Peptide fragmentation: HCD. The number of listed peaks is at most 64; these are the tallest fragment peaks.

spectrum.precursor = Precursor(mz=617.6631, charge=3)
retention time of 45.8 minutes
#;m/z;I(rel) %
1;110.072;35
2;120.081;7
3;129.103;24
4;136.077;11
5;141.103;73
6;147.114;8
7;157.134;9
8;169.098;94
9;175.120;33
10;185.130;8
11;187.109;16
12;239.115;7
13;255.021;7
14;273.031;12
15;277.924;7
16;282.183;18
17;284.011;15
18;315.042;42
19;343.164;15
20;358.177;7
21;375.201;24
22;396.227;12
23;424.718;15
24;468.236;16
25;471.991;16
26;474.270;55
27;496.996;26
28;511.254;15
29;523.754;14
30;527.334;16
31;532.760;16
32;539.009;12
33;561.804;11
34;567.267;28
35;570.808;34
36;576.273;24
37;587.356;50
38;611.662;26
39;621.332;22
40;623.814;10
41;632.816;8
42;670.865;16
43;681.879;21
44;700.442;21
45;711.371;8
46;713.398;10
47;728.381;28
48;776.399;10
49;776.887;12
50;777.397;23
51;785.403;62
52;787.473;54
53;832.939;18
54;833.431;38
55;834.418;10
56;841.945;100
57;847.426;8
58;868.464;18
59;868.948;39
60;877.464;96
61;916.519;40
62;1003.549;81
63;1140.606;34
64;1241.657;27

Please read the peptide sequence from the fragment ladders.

Precursor neutral mass is 1849.967 Da (m/z 617.6631, charge state 3+).

y series, reading in from the C-terminus, initial value water plus a proton (19.018):
y1 175.120: +156.102 = R
y3 375.201: +200.081 = tentatively A + E, order unknown
y4 474.270: +99.069 = V
y5 587.356: +113.086 = L/I
y6 700.442: +113.086 = L/I
y7 787.473: +87.031 = S
y8 916.519: +129.046 = E
y9 1003.549: +87.030 = S
y10 1140.606: +137.057 = H
y11 1241.657: +101.051 = T
Remainder from the last y ion to MH+: 609.32 = an unread stretch

The b ladder begins at 1.007 (a proton) and is read from the N-terminus:
b2 169.098: +168.091 = tentatively A + P, order unknown
b3 282.183: +113.085 = L/I
b4 396.227: +114.044 = N
b5 511.254: +115.027 = D
b7 711.371: +200.117 = tentatively L/I + S, or T + V, order unknown

From b 511.254, y 1241.657 and the neutral mass: 99.07 = V

The steps fix <gap 168.091>LNDVTHSESLLV<gap 200.081>R, where a mass stands for residues that they leave open. Leu and Ile weigh the same, so both are written L.

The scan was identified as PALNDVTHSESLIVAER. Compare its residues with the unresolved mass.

PA weighs 168.090, for the gap of 168.091.
AE weighs 200.080, for the gap of 200.081.
Total: 1849.953 Da calculated, 1849.967 Da from the precursor.

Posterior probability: 0.99
Ion assignments: y15++ (841.945) | y16++ (877.464) | b2+ (169.098) | y9+ (1003.549) | a2+ (141.103) | y14++ (785.403) | y4+ (474.270) | y7+ (787.473) | y5+ (587.356) | y8+ (916.519) | y16-NH3++ (868.948) | y15-NH3++ (833.431) | imm H (110.072) | y10+ (1140.606) | y10++ (570.808) | y1+ (175.120) | b11-H2O++ (567.267) | y13++ (728.381) | y11+ (1241.657) | precursor-H2O+++ (611.662) | y3+ (375.201) | b11++ (576.273) | y11++ (621.332) | y6+ (700.442) | y16-H2O++ (868.464) | y15-H2O++ (832.939) | b3+ (282.183) | b9++ (468.236) | y12++ (670.865) | b10++ (532.760) | b8++ (424.718) | b5+ (511.254) | internal-LND (343.164) | b10-H2O++ (523.754) | b4+ (396.227) | y14-NH3++ (776.887) | y10-H2O++ (561.804) | b12-H2O++ (623.814) | y14-H2O++ (776.399) | internal-AL-CO (157.134) | b12++ (632.816) | internal-AL (185.130) | b7+ (711.371) | internal-TH (239.115) | y3-NH3+ (358.177)